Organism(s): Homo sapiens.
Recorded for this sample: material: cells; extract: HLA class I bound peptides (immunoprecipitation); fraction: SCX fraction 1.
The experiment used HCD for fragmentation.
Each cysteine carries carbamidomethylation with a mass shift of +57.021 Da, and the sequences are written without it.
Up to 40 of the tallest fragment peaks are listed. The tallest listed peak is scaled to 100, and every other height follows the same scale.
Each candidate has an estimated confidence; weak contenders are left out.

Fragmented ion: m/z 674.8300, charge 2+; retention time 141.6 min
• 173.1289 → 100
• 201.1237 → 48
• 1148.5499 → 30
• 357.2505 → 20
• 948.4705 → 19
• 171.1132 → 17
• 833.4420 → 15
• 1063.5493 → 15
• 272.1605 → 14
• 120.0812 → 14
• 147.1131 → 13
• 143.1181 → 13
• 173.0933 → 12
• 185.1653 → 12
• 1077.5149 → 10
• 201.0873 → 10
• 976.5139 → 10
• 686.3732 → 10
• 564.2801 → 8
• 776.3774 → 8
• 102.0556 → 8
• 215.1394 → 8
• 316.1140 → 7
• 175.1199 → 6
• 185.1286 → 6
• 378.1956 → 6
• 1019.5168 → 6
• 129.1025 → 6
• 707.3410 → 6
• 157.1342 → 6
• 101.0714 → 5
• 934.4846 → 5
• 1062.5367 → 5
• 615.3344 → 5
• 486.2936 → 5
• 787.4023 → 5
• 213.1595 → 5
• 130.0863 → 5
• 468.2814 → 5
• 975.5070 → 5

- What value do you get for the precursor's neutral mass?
  M = (m/z − 1.00728) × 2 = 1347.645 Da.

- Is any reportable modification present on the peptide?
  Yes, namely deamidation on Q9.

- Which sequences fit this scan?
  - SLAEDFAEQ(+0.98)PIK (confidence 0.90)

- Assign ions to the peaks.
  {"y1": 147.11, "y3": 357.25, "y4": 486.29, "y5": 615.33, "y6": 686.37, "y7": 833.44, "y8": 948.47, "y9": 1077.51, "y10": 1148.55, "b2": 201.12, "b3": 272.16, "y1-H2O": 129.10, "y1-NH3": 130.09, "y4-H2O": 468.28, "a2": 173.13, "int LA-CO": 157.13, "int AE-CO": 173.09, "int LA": 185.13, "int AE": 201.09, "int AED": 316.11, "immonium E": 102.06, "immonium F": 120.08}